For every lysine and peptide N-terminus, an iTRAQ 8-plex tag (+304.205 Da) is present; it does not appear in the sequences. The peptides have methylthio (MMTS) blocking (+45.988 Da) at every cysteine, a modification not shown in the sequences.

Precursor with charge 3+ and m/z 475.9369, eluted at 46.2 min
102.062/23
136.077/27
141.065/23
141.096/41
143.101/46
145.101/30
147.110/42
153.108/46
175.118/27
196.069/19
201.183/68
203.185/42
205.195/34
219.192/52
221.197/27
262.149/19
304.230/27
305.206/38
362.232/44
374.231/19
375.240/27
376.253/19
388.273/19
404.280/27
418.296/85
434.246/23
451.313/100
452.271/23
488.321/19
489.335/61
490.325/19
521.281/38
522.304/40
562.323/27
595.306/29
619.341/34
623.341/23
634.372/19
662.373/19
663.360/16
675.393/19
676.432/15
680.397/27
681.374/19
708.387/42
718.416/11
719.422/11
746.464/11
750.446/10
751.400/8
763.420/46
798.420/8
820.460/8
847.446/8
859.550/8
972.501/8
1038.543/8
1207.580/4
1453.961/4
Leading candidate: LAADAGTFLSR
Posterior probability: 99%
PTMs: only the fixed ones
Formula: C56[13C]7H104N17[15N]O19
Theoretical neutral mass: 1424.7930 Da
Error: -2.9 ppm
Backbone bonds with an ion: 8 of 10
From protein: Endophilin-B1 (SH3GLB1, Q9Y371)
Taxon: Homo sapiens
Order not fixed by the main ion series: A3-D4, A5-G6
Annotation: 175.118 y_1, 262.149 y_2, 375.240 y_3, 522.304 y_4, 623.341 y_5, 751.400 y_7, 418.296 b_1, 489.335 b_2, 675.393 b_4, 662.373 y_6-H2O

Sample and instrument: Species: Homo sapiens. Experimental condition: strain: Calu-3; material: cells. The digesting enzyme was trypsin. Measurements were performed with TripleTOF 5600 as the instrument.